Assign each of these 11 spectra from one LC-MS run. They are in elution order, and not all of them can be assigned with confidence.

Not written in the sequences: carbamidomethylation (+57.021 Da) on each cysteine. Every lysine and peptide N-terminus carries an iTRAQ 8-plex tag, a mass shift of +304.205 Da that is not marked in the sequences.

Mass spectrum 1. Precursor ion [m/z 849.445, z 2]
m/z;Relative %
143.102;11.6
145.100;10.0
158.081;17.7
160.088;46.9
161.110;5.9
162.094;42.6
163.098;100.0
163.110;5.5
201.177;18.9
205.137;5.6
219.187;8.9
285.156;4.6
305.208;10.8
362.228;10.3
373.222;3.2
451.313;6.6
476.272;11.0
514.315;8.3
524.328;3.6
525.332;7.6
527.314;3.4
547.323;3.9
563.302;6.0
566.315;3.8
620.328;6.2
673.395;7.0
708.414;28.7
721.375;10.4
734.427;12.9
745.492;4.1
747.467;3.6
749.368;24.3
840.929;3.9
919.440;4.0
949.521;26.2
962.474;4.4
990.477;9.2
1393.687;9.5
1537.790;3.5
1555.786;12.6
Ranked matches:
#1 GNSGEP[Oxidation]GAP[Oxidation]GSK, more likely than not
Matched peaks: 708.414 (y4) | 949.521 (y7) | 749.368 (b5) | 476.272 (b2) | 305.208 (intact tag) | 721.375 (a5) | 362.228 (b1) | 990.477 (b8) | 451.313 (y1) | 620.328 (b4) | 563.302 (b3) | 962.474 (a8) | 919.440 (b7) | 840.929 (precursor-NH3++)

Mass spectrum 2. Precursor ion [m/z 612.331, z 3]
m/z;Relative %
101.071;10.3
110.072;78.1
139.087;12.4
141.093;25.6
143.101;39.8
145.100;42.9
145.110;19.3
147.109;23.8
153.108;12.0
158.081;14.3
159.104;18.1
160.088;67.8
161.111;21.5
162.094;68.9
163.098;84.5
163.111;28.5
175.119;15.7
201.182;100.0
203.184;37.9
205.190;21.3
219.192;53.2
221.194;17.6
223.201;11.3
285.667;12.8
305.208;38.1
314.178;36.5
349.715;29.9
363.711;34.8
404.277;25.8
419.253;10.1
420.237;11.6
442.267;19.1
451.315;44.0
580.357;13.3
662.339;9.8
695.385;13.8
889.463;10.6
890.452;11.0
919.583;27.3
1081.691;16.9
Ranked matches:
#1 NN[Deamidated]QIDHIDEK, less likely
#2 NNQ[Deamidated]IDHIDEK, less likely
#3 N[Deamidated]NQIDHIDEK, less likely
Matched peaks (first sequence): 110.072 (Imm-H) | 451.315 (y1) | 305.208 (intact tag) | 695.385 (y3) | 580.357 (y2) | 890.452 (b5) | 101.071 (Imm-Q) | 419.253 (b1) | 662.339 (b3)

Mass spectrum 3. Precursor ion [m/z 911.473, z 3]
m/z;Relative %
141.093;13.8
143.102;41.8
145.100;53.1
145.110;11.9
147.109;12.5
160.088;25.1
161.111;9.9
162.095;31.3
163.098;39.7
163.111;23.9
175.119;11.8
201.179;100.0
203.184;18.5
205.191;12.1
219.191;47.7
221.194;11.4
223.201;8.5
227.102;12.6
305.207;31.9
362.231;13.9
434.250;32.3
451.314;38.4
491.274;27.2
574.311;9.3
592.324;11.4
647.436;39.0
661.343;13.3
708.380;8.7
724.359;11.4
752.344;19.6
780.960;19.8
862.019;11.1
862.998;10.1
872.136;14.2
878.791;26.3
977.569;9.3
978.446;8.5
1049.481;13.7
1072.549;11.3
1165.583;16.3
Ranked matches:
#1 EGTCPEAPTDECKPVK at M+2, almost certain
Matched peaks: 647.436 (y3) | 451.314 (y1) | 434.250 (b1) | 491.274 (b2) | 752.344 (b4) | 1049.481 (b7) | 724.359 (a4) | 592.324 (b3) | 574.311 (b3-H2O) | 978.446 (b6)

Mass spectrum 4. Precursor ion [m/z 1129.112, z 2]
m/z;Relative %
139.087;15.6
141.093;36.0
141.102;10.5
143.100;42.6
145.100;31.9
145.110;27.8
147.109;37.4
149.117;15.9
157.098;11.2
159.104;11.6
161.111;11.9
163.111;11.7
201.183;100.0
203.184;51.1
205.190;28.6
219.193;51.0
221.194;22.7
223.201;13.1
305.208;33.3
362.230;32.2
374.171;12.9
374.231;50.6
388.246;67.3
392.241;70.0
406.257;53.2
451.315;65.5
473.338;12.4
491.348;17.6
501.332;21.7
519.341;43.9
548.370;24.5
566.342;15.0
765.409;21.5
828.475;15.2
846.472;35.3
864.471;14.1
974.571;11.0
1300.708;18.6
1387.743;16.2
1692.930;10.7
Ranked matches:
#1 TLPSGCFNTPSIEKP at M+1, more likely than not
Matched peaks: 406.257 (b1) | 519.341 (b2) | 548.370 (y2) | 501.332 (b2-H2O) | 491.348 (a2) | 974.571 (y6)

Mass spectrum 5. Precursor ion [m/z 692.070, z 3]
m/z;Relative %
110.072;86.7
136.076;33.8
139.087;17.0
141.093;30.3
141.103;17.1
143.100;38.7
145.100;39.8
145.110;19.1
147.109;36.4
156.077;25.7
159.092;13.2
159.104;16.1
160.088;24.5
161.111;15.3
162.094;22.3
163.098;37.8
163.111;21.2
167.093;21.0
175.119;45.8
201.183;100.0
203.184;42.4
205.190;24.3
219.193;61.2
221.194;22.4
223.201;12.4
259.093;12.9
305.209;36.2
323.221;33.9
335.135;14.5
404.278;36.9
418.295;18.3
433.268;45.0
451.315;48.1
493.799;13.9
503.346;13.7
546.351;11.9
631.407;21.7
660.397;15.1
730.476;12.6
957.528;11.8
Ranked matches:
#1 VVAGVANALAH[Oxidation]KYH, less likely
#2 VVAGVANALAHKYH[Oxidation], less likely
Matched peaks (first sequence): 110.072 (Imm-H) | 404.278 (b1) | 136.076 (Imm-Y) | 156.077 (y1) | 631.407 (b4) | 503.346 (b2) | 730.476 (b5)

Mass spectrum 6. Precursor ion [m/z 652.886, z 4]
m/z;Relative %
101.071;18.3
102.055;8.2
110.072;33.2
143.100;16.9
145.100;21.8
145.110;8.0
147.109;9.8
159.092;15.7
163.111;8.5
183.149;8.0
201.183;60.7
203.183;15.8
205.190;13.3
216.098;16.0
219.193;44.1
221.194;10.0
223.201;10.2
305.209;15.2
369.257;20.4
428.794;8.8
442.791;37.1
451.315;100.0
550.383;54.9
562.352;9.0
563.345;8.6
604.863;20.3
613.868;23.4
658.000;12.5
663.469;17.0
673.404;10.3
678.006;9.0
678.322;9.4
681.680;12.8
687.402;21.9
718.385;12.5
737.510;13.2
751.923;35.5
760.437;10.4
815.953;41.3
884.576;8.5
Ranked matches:
#1 KFPSGTFEQVSQLVK at M+1, almost certain
Matched peaks: 451.315 (y1) | 550.383 (y2) | 815.953 (b9++) | 442.791 (b2++) | 751.923 (b8++) | 613.868 (b6++) | 687.402 (b7++) | 369.257 (b1++) | 604.863 (b6-H2O++) | 101.071 (Imm-Q) | 663.469 (y3) | 216.098 (internal-SQ) | 305.209 (intact tag) | 737.510 (b1) | 563.345 (b5++) | 884.576 (b2) | 102.055 (Imm-E)

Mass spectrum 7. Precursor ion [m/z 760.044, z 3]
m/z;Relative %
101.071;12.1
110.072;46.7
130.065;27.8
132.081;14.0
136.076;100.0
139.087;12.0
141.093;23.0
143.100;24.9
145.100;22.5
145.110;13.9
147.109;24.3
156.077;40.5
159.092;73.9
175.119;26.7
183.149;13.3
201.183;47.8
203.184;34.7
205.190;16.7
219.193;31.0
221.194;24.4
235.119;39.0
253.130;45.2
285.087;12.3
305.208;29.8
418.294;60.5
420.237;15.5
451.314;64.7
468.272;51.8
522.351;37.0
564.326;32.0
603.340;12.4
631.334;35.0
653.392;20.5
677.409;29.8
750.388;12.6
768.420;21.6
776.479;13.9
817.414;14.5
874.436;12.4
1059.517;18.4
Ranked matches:
#1 YYWGGQYTWDMAK at M+1, almost certain
Matched peaks: 136.076 (Imm-Y) | 159.092 (Imm-W) | 451.314 (y1) | 468.272 (b1) | 522.351 (y2) | 631.334 (b2) | 305.208 (intact tag) | 768.420 (y4) | 653.392 (y3) | 1059.517 (b6) | 817.414 (b3) | 603.340 (a2) | 874.436 (b4) | 101.071 (Imm-Q)

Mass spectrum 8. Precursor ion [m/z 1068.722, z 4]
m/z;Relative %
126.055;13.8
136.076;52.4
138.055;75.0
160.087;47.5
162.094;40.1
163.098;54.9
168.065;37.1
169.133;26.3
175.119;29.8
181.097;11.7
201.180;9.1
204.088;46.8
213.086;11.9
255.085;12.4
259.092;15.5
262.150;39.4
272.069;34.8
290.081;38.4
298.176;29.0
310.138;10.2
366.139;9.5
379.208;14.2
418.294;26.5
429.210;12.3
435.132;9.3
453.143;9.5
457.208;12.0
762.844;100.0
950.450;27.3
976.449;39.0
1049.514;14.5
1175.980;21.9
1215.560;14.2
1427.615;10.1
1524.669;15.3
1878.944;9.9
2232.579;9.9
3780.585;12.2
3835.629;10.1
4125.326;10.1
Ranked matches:
#1 IECQDVLDCADPVTPPGECCPVCSQTPGGGNTNFGR at M+3, about even
Matched peaks: 976.449 (y10) | 175.119 (y1) | 950.450 (b5) | 418.294 (b1) | 1049.514 (b6) | 379.208 (y3)

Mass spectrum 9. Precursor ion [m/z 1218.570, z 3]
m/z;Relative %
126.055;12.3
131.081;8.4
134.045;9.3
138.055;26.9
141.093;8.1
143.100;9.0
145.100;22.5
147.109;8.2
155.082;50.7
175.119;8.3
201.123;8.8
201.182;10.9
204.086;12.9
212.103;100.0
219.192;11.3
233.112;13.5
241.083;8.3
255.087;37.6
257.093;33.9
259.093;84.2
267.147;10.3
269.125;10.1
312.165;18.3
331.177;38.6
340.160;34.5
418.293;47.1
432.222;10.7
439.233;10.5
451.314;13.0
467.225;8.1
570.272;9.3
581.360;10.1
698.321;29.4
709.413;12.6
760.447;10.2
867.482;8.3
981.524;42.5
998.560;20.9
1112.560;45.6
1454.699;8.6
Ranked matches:
#1 LYQSAGGMPGGMPGGFPGGGAPPSGGASSGPTIEEVD at M+3, highly likely
Matched peaks: 212.103 (internal-PGG) | 418.293 (b1) | 1112.560 (b8) | 981.524 (b7) | 340.160 (internal-PGGGA) | 233.112 (y2) | 709.413 (b3) | 581.360 (b2) | 570.272 (internal-PTIEE) | 134.045 (y1) | 1454.699 (b12) | 867.482 (b5) | 467.225 (internal-PPSGGA)

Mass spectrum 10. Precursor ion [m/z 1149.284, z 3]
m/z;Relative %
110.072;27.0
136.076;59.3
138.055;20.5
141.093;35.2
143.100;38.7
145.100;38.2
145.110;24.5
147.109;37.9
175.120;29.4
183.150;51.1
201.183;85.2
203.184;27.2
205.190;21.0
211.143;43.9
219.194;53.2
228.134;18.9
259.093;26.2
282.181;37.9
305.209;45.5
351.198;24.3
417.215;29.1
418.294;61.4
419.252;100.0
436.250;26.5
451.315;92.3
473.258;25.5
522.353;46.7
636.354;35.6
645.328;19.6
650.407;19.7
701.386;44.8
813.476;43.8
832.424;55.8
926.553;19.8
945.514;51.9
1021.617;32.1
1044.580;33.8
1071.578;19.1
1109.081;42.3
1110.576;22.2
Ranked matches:
#1 NPNAMLVNLEEPLASTYQDILYQAK at M+2, highly likely
Matched peaks: 419.252 (b1) | 451.315 (y1) | 136.076 (Imm-Y) | 832.424 (b5) | 945.514 (b6) | 522.353 (y2) | 305.209 (intact tag) | 701.386 (b4) | 813.476 (y4) | 282.181 (internal-PLA) | 1044.580 (b7) | 926.553 (y5) | 650.407 (y3)

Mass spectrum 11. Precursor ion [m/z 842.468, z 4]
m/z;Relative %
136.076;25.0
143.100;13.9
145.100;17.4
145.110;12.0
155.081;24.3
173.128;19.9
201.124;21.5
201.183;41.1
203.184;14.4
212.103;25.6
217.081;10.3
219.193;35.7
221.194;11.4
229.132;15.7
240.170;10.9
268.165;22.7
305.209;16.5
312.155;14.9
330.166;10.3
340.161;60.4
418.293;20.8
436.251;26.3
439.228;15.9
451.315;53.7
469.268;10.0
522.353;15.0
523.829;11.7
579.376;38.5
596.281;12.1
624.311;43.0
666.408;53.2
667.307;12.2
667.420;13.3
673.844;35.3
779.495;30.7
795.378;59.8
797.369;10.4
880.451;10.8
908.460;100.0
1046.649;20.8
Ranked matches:
#1 MCAQLPNQVLESISIIDTPGILSGAK at M+3, highly likely
Matched peaks: 908.460 (b5) | 340.161 (internal-PNQ) | 795.378 (b4) | 451.315 (y1) | 666.408 (y4) | 579.376 (y3) | 779.495 (y5) | 436.251 (b1) | 212.103 (internal-PN) | 155.081 (internal-PG) | 268.165 (internal-PGI) | 201.124 (internal-SI) | 1046.649 (y8) | 173.128 (internal-SI-CO) | 439.228 (internal-PNQV) | 522.353 (y2) | 312.155 (internal-LES-H2O) | 596.281 (b2) | 523.829 (y8++) | 330.166 (internal-LES) | 217.081 (internal-ES)

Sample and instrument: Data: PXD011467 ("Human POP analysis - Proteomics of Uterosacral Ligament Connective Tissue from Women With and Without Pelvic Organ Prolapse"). The origin of the sample is Homo sapiens. Recorded for this sample: material: uterosacral ligament connective tissue. Digestion enzyme: trypsin. What were the spectra measured on? Q Exactive.